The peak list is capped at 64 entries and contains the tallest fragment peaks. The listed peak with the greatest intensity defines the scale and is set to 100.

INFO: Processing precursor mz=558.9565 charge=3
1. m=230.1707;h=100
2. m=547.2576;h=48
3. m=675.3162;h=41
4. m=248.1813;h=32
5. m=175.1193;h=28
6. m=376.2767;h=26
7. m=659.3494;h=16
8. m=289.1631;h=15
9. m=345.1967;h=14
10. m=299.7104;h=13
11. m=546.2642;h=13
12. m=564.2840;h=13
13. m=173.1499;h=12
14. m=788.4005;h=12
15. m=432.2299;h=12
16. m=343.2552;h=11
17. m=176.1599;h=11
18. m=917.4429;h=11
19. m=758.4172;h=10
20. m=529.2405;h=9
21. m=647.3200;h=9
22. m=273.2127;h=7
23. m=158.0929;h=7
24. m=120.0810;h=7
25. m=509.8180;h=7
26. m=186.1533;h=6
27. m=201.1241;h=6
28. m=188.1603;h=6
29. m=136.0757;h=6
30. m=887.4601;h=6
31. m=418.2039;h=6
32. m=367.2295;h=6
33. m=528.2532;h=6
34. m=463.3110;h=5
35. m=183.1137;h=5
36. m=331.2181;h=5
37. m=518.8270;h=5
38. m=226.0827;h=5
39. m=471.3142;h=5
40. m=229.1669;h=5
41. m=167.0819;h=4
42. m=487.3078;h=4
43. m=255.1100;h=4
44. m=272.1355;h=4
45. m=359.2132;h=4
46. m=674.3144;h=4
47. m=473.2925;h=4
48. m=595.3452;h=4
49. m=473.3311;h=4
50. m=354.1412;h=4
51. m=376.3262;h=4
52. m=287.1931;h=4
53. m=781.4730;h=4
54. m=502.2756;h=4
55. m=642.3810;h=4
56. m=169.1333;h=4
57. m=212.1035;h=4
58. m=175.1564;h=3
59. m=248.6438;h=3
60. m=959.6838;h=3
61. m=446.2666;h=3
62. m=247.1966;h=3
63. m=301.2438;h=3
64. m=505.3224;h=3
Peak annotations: 175.12 y1 +R, 289.16 y2 +N, 418.20 y3 +E, 546.26 y4 +Q, 659.35 y5 +I, 758.42 y6 +V, 887.46 y7 +E, 345.20 b1 +[TMT6plex]-D, 432.23 b2 +S, 547.26 b3 +D, 675.32 b4 +Q, 788.40 b5 +L, 917.44 b6 +E, 158.09 y1-17, 272.14 y2-17, 528.25 y4-18, 647.32 a4, 230.17 intact tag
Peptide call: [TMT6plex]-DSDQLEVIQENR, 99%
Modified residues: a TMT 6/10/11-plex tag on the N-terminus
Elemental formula: C66[13C]4H116N19[15N]O27
Precursor error: +3.2 ppm
Bonds covered: 11 of 11
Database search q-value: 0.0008
Protein: E3 ubiquitin-protein ligase UBR4 (Ubr4, A2AN08)

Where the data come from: The sample is from Mus musculus. The sample: material: cultured cortical neurons; time: 14-15 days in vitro; medium: Basal Medium Eagle with B-27, FBS, glucose, L-glutamine; extract: phosphopeptide enrichment; mixed conditions: control vector (channels 126-128C) and Slk knockdown shRNA (channels 129N-131). The proteins underwent trypsin digestion. The instrument in this experiment was Q Exactive; ions were fragmented by HCD.